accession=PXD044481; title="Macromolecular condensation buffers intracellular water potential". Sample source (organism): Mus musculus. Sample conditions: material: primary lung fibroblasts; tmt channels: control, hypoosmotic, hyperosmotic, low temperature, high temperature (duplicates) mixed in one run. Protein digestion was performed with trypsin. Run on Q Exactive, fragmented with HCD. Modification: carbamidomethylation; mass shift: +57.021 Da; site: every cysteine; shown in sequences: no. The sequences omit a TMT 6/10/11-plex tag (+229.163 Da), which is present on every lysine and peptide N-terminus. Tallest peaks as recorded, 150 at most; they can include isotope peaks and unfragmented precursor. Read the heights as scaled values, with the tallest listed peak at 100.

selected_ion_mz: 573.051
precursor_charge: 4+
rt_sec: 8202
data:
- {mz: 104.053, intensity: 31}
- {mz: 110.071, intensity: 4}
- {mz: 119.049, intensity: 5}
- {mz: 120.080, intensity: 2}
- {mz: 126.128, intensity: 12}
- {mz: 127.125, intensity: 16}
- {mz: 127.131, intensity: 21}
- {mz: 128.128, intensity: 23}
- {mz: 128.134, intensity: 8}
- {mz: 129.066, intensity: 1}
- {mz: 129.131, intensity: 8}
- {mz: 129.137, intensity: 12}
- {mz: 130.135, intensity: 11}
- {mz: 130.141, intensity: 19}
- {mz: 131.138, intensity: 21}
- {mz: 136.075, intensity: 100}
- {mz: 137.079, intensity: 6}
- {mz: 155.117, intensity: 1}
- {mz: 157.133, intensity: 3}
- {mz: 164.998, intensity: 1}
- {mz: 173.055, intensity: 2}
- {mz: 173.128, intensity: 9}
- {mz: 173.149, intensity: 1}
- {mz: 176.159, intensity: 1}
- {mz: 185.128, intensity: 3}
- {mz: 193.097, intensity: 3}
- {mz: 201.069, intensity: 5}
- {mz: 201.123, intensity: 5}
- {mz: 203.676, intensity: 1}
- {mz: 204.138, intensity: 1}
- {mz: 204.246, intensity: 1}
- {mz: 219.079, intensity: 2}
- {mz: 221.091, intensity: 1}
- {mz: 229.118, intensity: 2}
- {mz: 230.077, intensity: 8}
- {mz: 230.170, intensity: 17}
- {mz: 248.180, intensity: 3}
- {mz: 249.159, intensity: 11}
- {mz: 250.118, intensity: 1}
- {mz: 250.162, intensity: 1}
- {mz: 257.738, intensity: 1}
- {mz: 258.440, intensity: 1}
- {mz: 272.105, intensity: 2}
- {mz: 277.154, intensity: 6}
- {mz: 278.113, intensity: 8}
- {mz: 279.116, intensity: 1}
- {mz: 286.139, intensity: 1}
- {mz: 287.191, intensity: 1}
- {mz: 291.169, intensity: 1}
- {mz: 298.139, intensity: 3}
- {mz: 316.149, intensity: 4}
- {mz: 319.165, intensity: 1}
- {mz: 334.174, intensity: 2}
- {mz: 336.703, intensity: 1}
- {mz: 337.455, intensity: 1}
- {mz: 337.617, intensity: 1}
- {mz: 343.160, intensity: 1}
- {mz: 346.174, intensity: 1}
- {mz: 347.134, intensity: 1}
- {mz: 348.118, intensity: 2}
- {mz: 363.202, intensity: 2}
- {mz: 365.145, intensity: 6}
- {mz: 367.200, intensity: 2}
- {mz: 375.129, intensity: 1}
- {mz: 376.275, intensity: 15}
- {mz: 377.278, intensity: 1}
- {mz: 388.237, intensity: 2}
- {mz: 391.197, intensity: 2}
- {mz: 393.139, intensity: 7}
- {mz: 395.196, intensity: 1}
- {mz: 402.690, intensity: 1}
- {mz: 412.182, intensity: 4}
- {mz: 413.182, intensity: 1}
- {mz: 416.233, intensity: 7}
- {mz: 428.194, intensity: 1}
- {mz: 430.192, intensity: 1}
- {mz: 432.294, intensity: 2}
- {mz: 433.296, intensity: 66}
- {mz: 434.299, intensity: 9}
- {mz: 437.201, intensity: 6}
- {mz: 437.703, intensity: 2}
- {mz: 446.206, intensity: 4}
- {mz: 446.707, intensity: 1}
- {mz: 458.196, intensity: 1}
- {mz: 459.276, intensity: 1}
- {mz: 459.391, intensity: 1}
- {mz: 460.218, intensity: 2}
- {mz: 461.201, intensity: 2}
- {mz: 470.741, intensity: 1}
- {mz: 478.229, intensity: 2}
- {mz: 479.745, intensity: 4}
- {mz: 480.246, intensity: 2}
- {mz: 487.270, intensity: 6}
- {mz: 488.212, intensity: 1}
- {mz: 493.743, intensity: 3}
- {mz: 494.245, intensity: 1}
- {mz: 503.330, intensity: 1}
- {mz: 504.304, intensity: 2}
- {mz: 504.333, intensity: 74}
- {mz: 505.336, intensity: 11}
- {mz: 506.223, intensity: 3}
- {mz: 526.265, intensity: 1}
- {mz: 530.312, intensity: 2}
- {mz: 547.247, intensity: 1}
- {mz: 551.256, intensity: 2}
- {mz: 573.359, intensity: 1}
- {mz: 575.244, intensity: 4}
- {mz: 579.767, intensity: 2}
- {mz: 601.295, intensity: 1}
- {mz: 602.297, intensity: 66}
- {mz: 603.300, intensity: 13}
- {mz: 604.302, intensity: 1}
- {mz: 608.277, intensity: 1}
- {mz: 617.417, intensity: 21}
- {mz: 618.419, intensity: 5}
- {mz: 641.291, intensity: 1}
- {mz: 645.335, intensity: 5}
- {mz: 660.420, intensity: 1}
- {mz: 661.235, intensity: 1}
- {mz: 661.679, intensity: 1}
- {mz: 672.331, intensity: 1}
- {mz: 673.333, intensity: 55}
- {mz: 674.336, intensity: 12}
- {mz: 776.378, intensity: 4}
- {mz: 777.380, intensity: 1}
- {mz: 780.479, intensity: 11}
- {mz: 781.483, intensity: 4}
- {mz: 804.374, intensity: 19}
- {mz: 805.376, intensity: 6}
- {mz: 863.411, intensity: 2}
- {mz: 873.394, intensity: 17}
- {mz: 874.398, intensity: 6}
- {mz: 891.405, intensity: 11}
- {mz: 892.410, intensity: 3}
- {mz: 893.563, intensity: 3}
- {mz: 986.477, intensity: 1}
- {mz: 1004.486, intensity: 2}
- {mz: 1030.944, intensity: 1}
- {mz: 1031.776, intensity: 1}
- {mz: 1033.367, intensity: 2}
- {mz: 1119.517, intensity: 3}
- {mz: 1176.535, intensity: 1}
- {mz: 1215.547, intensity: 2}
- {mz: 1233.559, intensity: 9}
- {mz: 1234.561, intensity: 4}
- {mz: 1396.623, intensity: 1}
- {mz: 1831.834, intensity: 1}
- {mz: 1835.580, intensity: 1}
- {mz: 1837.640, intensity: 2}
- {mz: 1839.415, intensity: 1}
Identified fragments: 376.275 y1 +K | 433.296 y2 +G | 504.333 y3 +A | 617.417 y4 +I | 780.479 y5 +Y | 893.563 y6 +L | 287.191 b1 +G | 416.233 b2 +E | 487.270 b3 +A | 602.297 b4 +D | 673.333 b5 +A | 804.374 b6 +M | 891.405 b7 +S | 1004.486 b8 +L | 1119.517 b9 +D | 1176.535 b10 +G | 1233.559 b11 +G | 1396.623 b12 +Y | 873.394 b7-18 | 986.477 b8-18 | 1215.547 b11-18 | 388.237 a2 | 459.276 a3 | 645.335 a5 | 776.378 a6 | 863.411 a7 | 129.066 AG internal | 157.133 IA-28 internal | 173.055 DG internal | 173.128 SL-28 internal | 185.128 IA internal | 193.097 GY-28 internal | 201.069 MS-18 internal | 201.123 SL internal | 219.079 MS internal | 221.091 GY internal | 229.118 LD internal | 230.077 DGG internal | 249.159 YL-28 internal | 277.154 YL internal | 278.113 GGY internal | 286.139 LDG internal | 298.139 SLD-18 internal | 316.149 SLD internal | 334.174 GYL internal | 343.160 LDGG internal | 391.197 GGYL internal | 393.139 DGGY internal | 104.053 imm M | 136.075 imm Y | 230.170 intact tag | 126.128 reporter | 127.125 reporter | 127.131 reporter | 128.128 reporter | 128.134 reporter | 129.131 reporter | 129.137 reporter | 130.135 reporter | 130.141 reporter | 131.138 reporter | 137.079 imm Y+i | 250.162 YL-28 internal+i | 279.116 GGY internal+i | 377.278 y1+i | 434.299 y2+i | 505.336 y3+i | 603.300 b4+i | 604.302 b4+2i | 618.419 y4+i | 674.336 b5+i | 777.380 a6+i | 781.483 y5+i | 805.376 b6+i | 874.398 b7-18+i | 892.410 b7+i | 1234.561 b11+i
Rank 1: GEADAMSLDGGYLYIAGK (0.99)
Modifications: only the fixed ones
Monoisotopic mass: 2288.1764 Da
Matched intensity: 87%
Protein: Serotransferrin (TF, Q29443)
Protein positions: 406-423
Order not shown by the fragments: none